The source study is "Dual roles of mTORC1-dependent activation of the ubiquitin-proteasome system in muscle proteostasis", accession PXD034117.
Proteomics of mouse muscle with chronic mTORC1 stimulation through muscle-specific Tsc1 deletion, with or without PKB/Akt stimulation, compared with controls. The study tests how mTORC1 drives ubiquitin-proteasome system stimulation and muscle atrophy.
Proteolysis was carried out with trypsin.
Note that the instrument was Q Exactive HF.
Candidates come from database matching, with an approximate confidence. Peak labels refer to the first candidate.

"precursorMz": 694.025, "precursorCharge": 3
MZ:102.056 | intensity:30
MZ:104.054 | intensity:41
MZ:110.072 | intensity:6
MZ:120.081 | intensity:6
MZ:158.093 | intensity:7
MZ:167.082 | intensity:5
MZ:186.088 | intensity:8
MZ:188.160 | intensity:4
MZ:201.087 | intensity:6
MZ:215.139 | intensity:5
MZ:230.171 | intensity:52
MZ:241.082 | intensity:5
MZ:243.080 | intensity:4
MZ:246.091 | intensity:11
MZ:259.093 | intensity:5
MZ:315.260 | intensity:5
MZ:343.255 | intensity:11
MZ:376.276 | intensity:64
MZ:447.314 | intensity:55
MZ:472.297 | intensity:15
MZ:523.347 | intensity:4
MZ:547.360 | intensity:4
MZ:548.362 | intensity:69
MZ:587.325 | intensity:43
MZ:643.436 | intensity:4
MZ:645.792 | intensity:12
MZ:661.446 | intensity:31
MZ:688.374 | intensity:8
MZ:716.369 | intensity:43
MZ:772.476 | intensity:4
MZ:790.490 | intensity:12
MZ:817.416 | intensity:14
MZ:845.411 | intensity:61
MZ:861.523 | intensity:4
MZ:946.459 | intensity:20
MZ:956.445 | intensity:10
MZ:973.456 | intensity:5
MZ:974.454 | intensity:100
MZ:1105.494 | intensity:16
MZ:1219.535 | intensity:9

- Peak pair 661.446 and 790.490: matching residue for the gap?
  They sit 129.044 apart, and that matches glutamate (E) (residue mass 129.043).

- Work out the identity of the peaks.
  - y1, 376.276
- y2, 447.314
- y3, 548.362
- y4, 661.446
- y5, 790.490
- y6, 861.523
- b1, 343.255
- b2, 472.297
- b3, 587.325
- b4, 716.369
- b5, 845.411
- b6, 974.454
- b7, 1105.494
- b8, 1219.535
- y4-H2O, 643.436
- y5-H2O, 772.476
- b6-H2O, 956.445
- a1, 315.260
- a4, 688.374
- a5, 817.416
- a6, 946.459
- internal NA-CO, 158.093
- internal NA, 186.088
- internal AE, 201.087
- internal LT, 215.139
- internal EE-H2O, 241.082
- internal MN, 246.091
- internal EE, 259.093
- Imm-E, 102.056
- Imm-M, 104.054
- whole tag, 230.171

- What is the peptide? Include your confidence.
  - [TMT6plex]-LEDEEEMNAELTAK[TMT6plex] | 99%

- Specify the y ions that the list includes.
  y1, y2, y3, y4, y5 and y6.

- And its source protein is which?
  Myosin-6 (Myh6, Q02566), residues 928 to 941; number of other genes with the same peptide: 1.

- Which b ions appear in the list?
  b1, b2, b3, b4, b5, b6, b7 and b8.